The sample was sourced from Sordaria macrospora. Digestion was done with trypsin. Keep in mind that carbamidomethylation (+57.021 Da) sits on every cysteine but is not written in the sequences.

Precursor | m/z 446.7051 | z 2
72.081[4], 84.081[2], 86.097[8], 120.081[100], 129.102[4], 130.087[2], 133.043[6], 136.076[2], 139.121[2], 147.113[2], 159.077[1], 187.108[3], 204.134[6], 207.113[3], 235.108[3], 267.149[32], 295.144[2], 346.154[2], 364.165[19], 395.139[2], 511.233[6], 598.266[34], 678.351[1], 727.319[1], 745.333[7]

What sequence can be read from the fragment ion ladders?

The 2+ precursor at m/z 446.7051 corresponds to a neutral mass of 891.396 Da.

Stepping through the y ions from the C-terminus, beginning from water plus a proton (19.018):
y1 147.113: +128.095 = K
y2 204.134: +57.021 = G
y3 364.165: +160.031 = C(+57.02)
y4 511.233: +147.068 = F
y5 598.266: +87.033 = S
y6 745.333: +147.067 = F
MH+ exceeds the last y ion by 147.07, corresponding to F

So the match is FFSFCGK, and its mass works out to 891.395 Da.

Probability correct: 0.99
Assigned peaks: y1 147.113 | y2 204.134 | y3 364.165 | y4 511.233 | y5 598.266 | y6 745.333 | b2 295.144 | y1-H2O 129.102 | y1-NH3 130.087 | y2-NH3 187.108 | y3-H2O 346.154 | y6-H2O 727.319 | a2 267.149 | FS-CO internal 207.113 | FS internal 235.108 | SFC internal 395.139 | immonium K-NH3 84.081 | immonium F 120.081 | immonium C(cam) 133.043